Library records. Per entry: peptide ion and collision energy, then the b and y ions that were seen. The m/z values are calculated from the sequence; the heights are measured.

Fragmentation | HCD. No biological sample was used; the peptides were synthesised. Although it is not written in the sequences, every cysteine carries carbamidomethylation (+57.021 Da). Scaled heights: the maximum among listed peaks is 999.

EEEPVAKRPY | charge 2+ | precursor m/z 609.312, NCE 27
259.092, 260 b2
279.134, 130 y2
367.221, 30 y6++
388.135, 150 b3
415.748, 999 y7++
435.235, 150 y3
480.269, 260 y8++
518.775, 40 b9++
544.790, 140 y9++
563.330, 160 y4
584.256, 30 b5
634.367, 360 y5
733.436, 130 y6
830.488, 989 y7
939.489, 90 b8
959.531, 180 y8

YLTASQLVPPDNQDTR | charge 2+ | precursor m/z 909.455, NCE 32
175.119, 10 y1
276.167, 110 y2
277.155, 50 b2
378.202, 40 b3
449.239, 10 b4
471.717, 30 y8++
536.271, 20 b5
633.295, 130 y5
664.330, 30 b6
748.322, 60 y6
777.414, 40 b7
845.375, 40 y7
942.428, 999 y8
1041.496, 140 y9
1154.580, 70 y10
1282.639, 20 y11
1369.671, 30 y12

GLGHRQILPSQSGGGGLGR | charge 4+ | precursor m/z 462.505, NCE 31
171.113, 40 b2
173.116, 40 y3++
175.119, 70 y1
201.627, 20 y4++
228.134, 20 b3
230.137, 50 y5++
232.140, 240 y2
258.648, 50 y6++
287.159, 20 y7++
325.180, 40 b6++
345.224, 100 y3
381.722, 240 b7++
402.246, 200 y4
438.264, 509 b8++
459.267, 290 y5
486.791, 100 b9++
516.289, 450 y6
521.294, 320 b5
530.307, 220 b10++
540.629, 999 y16+++
573.310, 460 y7
594.336, 80 b11++
649.353, 40 b6
660.342, 340 y8
751.895, 20 b16++
762.437, 110 b7
875.521, 370 b8
1059.606, 30 b10

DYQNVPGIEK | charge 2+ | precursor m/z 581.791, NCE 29
147.113, 40 y1
272.160, 20 y5++
276.155, 70 y2
279.098, 130 b2
389.239, 20 y3
407.156, 80 b3
442.745, 50 y8++
446.261, 60 y4
521.199, 90 b4
543.314, 999 y5
620.267, 80 b5
642.382, 160 y6
756.425, 320 y7
884.484, 150 y8